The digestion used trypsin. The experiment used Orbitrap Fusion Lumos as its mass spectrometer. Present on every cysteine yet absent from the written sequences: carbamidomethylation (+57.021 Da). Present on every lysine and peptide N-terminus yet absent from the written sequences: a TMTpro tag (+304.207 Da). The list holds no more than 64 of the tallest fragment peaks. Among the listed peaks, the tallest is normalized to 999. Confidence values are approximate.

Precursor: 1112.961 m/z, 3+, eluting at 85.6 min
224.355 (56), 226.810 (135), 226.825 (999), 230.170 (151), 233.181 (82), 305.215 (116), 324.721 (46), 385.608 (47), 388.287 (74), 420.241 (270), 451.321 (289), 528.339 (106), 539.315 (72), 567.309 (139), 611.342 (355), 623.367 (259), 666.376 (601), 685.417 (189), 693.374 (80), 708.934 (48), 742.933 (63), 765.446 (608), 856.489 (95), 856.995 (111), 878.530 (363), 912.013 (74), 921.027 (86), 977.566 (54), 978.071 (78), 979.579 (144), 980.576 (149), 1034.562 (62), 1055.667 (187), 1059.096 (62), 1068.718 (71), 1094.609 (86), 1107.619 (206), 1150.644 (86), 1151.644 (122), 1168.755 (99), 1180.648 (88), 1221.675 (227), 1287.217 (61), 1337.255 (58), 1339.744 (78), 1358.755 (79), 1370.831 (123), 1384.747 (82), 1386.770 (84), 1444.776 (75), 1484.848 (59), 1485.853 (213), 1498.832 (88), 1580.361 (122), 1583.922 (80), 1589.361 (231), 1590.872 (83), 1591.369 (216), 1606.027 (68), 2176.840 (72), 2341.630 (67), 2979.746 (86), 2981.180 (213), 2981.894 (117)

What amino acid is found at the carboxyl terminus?
Lysine, symbol K.

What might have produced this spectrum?
DFVVLTGNAYLQQVDSNIKGDK (very strong)

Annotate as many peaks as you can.
305.215 is whole tag; 420.241 is b(1); 451.321 is y(1); 528.339 is y(4) 2+; 539.315 is a(2); 567.309 is b(2); 623.367 is y(3); 666.376 is b(3); 685.417 is y(7) 2+; 742.933 is y(8) 2+; 765.446 is b(4); 856.489 is y(10) 2+; 856.995 is y(10) 2+ M+1; 878.530 is b(5); 912.013 is y(11)-NH3 2+; 979.579 is b(6); 980.576 is b(6) M+1; 1055.667 is y(4); 1150.644 is b(8); 1151.644 is b(8) M+1; 1168.755 is y(5); 1221.675 is b(9); 1384.747 is b(10); 1484.848 is y(8); 1583.922 is y(9)